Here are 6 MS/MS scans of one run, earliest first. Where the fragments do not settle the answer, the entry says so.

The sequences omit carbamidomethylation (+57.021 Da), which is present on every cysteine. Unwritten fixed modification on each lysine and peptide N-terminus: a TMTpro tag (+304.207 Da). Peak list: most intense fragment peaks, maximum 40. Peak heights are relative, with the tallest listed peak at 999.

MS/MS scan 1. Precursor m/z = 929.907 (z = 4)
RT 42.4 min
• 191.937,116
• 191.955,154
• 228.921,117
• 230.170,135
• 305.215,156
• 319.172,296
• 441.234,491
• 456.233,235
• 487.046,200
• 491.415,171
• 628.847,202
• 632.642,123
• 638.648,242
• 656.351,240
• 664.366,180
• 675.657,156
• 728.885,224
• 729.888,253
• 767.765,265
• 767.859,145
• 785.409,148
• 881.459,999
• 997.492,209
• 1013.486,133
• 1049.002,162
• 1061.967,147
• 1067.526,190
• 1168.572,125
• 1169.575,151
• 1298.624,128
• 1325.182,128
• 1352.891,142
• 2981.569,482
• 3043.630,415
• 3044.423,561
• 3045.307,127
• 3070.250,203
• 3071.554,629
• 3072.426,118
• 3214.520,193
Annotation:
y3 +SGR: 319.17
y4 +H: 456.23
y6 +SL: 656.35
y8 +PQ: 881.46
y8^2+: 441.23
y10 +AD: 1067.53
y11 +T: 1168.57
b5^2+: 628.85
b6^2+ +A: 664.37
b7^2+ +E: 728.89
cleaved tag: 305.22
y11 iso1: 1169.58
Suggested sequence: EM[Oxidation]QDKAES[Phospho]ES[Phospho]DGQAEETADPQSLHSGR, probability 0.85 / none of these, probability 0.15
Intensity explained: 37%
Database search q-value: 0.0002
Species: Mus musculus

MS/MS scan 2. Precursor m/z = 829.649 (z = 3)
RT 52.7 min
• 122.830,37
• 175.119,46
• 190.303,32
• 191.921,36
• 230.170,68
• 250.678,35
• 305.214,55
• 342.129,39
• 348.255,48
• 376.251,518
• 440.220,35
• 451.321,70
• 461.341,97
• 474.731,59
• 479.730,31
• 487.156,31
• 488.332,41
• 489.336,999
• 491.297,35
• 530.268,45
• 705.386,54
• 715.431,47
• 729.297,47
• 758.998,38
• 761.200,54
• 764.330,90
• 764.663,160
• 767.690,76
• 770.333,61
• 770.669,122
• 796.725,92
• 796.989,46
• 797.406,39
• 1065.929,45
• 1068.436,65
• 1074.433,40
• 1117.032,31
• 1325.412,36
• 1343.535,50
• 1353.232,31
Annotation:
y1 +R: 175.12
y6: 729.30
b4^2+: 440.22
y12-H3PO4: 1343.54
b5-H3PO4^2+: 474.73
precursor-H3PO4^3+: 796.99
cleaved tag: 305.21
Suggested sequence: CEERS[Phospho]PS[Phospho]FGEDCYGSSR, probability 0.85 / none of these, probability 0.15
Intensity explained: 9%
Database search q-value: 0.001
Species: Mus musculus

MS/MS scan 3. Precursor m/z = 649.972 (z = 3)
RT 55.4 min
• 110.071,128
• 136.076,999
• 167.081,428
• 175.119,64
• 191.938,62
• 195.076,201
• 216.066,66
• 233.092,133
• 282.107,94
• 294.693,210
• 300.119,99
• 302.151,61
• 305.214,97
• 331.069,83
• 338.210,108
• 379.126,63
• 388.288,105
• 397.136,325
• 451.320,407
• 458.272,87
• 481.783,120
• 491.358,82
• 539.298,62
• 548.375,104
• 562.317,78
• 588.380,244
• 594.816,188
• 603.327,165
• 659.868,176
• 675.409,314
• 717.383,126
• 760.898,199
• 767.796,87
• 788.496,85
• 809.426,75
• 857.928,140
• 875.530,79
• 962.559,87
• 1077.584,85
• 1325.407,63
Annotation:
y1 +R: 175.12
b3 +AGE: 562.32
b4 +I: 675.41
b8: 1077.58
cleaved tag: 305.21
Suggested sequence: AGEISDLSANS[Phospho]GETGR, probability 0.55 / AGEISDLSANSGET[Phospho]GR, probability 0.30 / none of these, probability 0.15
The doubt is over which residue is modified.
Species: Mus musculus

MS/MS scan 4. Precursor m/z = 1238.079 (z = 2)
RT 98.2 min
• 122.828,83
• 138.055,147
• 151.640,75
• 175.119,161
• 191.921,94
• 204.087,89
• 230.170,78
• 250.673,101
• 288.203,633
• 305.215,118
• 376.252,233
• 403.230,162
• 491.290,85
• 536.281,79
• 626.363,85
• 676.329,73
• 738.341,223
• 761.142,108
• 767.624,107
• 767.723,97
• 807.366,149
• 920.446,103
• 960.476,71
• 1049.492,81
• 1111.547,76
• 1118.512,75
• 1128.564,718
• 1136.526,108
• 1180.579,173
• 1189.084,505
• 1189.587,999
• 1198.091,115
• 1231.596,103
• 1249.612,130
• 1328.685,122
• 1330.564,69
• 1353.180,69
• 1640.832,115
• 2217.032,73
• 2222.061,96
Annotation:
y1 +R: 175.12
y2 +L: 288.20
y3 +D: 403.23
y6 +ASD: 676.33
y9 +GQV: 960.48
y11 +PA: 1128.56
y13 +SI: 1328.69
b1 +A: 376.25
b2 +C: 536.28
b4 +SD: 738.34
y11-NH3: 1111.55
b5-H3PO4: 807.37
b6-H3PO4: 920.45
b7-H3PO4: 1049.49
b8-H3PO4: 1136.53
b9-H3PO4: 1249.61
precursor-H3PO4^2+: 1189.08
cleaved tag: 305.22
precursor-H3PO4^2+ iso1: 1189.59
Suggested sequence: ACSDS[Phospho]LESIPAGQVASDDLR, probability 0.98
Intensity explained: 70%
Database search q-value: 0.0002
Species: Mus musculus

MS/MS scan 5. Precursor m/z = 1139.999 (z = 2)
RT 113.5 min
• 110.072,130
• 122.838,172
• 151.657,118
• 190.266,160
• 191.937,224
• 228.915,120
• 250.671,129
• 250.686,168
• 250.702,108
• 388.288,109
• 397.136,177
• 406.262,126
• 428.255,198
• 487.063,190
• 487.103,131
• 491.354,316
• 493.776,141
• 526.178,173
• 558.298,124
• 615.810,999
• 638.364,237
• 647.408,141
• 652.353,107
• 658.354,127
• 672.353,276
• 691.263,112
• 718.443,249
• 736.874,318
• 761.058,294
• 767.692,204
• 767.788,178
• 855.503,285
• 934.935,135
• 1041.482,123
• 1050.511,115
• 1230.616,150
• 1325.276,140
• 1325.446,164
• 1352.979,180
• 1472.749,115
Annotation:
b1 +T: 406.26
b3 +LQ: 647.41
b4 +A: 718.44
b5 +H: 855.50
b8 +MED: 1230.62
b8^2+: 615.81
b9^2+ +L: 672.35
b10 +E: 1472.75
b10^2+: 736.87
a2: 491.35
immonium H: 110.07
Suggested sequence: TLQAHMEDLETS[Phospho]EDEF, probability 0.60 / TLQAHMEDLET[Phospho]SEDEF, probability 0.30
The doubt is over which residue is modified.
Species: Mus musculus

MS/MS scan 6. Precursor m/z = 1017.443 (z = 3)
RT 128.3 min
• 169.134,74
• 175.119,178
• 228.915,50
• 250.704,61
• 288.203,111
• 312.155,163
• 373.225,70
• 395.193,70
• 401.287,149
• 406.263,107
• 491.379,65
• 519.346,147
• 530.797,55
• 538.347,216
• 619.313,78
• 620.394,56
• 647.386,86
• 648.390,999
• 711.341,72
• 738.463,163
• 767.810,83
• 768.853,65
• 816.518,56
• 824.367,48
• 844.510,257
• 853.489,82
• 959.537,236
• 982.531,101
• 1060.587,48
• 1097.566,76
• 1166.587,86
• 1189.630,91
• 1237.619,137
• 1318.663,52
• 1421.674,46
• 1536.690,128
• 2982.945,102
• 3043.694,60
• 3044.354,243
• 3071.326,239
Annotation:
y1 +R: 175.12
y2 +L: 288.20
y3 +L: 401.29
y4 +H: 538.35
y6 +SL: 738.46
y7 +D: 853.49
y8 +E: 982.53
y9 +D: 1097.57
b1 +T: 406.26
b2 +L: 519.35
b3 +E: 648.39
b5 +PV: 844.51
b6 +D: 959.54
b7 +T: 1060.59
b8 +E: 1189.63
b9 +E: 1318.66
y10-H3PO4: 1166.59
y11-H3PO4: 1237.62
y11-H3PO4^2+: 619.31
a3: 620.39
a5: 816.52
int. PVD: 312.16
Suggested sequence: TLEPVDTEEDS[Phospho]DAS[Phospho]DEDSLHLLR, probability 0.99
Intensity explained: 69%
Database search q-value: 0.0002
Species: Mus musculus

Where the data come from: This sample is of Mus musculus origin. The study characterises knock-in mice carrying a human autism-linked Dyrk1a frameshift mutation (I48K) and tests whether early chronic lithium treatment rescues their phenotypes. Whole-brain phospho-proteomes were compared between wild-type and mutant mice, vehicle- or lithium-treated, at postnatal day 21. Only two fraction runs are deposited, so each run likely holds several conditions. Experimental condition: material: whole brain; time: postnatal day 21; extract: phosphopeptide immunoaffinity enrichment. Enzymatic digestion was performed using trypsin. Mass spectrometer: Orbitrap Fusion. Fragmentation method: HCD.